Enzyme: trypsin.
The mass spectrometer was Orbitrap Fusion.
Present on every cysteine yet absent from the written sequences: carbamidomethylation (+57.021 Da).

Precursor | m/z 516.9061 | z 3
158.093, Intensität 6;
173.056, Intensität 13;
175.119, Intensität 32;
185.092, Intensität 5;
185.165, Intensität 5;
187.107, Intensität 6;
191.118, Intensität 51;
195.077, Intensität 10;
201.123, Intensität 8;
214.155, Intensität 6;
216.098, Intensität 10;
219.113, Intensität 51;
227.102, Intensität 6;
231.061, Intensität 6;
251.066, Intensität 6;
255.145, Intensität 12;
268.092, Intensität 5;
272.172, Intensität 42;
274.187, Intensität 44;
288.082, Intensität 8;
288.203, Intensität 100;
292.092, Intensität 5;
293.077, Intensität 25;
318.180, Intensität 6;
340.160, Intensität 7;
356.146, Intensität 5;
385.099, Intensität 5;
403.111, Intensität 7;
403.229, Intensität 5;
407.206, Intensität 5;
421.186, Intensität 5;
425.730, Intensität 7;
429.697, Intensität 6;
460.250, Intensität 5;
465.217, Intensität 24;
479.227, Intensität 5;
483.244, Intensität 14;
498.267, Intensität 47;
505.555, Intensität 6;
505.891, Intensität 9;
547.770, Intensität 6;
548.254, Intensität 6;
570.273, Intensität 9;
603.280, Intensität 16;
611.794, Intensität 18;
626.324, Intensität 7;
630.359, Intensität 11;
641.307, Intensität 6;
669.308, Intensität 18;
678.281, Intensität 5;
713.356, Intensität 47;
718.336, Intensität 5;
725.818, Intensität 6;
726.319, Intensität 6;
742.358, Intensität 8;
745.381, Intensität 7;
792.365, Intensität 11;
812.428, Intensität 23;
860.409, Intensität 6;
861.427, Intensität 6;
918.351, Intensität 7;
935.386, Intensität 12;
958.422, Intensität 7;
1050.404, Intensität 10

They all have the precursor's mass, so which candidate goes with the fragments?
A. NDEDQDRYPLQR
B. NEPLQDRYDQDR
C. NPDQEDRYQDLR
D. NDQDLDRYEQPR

(C)
The b and y ions that match come to 1 for A, 2 for B, 8 for C and 2 for D.

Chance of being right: 99%
Fragment matches: y1 (175.119) | y2 (288.203) | y3 (403.229) | y6²⁺ (425.730) | y7²⁺ (483.244) | y8²⁺ (547.770) | y9²⁺ (611.794) | y10²⁺ (669.308) | y1-NH3 (158.093) | y9-NH3²⁺ (603.280) | b2-NH3 (195.077)
Likely also present: GDDDLGADVR/2 at m/z 516.73, with b2 (173.056) | y2 (274.187) | b3 (288.082) | b4 (403.111) | y4 (460.250) | y6 (630.359) | y7 (745.381) | y8 (860.409)